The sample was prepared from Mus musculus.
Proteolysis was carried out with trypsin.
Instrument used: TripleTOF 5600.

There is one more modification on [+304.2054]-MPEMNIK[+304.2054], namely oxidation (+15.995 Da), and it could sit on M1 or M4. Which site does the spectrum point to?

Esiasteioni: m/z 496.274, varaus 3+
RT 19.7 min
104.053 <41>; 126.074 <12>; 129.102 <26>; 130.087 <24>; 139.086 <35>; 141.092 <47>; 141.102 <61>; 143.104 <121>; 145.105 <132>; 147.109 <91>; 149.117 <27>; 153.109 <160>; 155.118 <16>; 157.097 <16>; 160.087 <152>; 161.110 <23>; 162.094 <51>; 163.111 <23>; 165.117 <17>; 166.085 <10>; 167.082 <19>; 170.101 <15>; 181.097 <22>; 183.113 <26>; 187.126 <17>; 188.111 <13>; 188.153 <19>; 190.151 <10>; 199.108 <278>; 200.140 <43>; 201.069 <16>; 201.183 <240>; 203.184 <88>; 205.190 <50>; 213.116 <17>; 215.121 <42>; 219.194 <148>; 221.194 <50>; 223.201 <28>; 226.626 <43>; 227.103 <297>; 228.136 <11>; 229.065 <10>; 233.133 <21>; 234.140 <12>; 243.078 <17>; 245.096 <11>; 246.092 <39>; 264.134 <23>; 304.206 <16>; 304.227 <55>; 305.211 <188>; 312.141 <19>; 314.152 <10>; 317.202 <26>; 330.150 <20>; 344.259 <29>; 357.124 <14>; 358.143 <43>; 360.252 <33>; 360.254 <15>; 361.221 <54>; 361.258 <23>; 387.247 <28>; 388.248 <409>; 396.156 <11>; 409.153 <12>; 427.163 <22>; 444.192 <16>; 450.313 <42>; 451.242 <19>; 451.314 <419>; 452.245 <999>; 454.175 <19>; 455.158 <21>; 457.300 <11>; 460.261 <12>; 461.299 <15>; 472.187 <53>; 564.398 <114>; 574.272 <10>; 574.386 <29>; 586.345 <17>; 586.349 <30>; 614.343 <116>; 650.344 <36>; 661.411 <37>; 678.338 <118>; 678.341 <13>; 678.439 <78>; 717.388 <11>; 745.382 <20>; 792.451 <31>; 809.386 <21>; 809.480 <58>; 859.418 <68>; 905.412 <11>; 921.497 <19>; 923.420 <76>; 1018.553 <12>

The site is M1: [+304.2054]-M[+15.9949]PEMNIK[+304.2054]. Compatible with b1 at 452.245, b3 at 678.341 and y4 at 809.480: M1. Not compatible: M4.

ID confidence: very strong, 99%
Explained peaks:
| m/z | ion |
|---|---|
| 452.245 | b1 |
| 451.314 | y1 |
| 305.211 | cleaved tag |
| 614.343 | b3-64 |
| 564.398 | y2 |
| 678.439 | y3 |
| 923.420 | b5 |
| 859.418 | b5-64 |
| 809.480 | y4 |
| 358.143 | int PEM |
| 104.053 | M immonium |
| 661.411 | y3-17 |
| 650.344 | a3 |
| 792.451 | y4-17 |
| 809.386 | b4 |
| 745.382 | b4-64 |
| 921.497 | y5-17 |
| 678.341 | b3 |
| 1018.553 | y6-17 |
| 905.412 | b5-18 |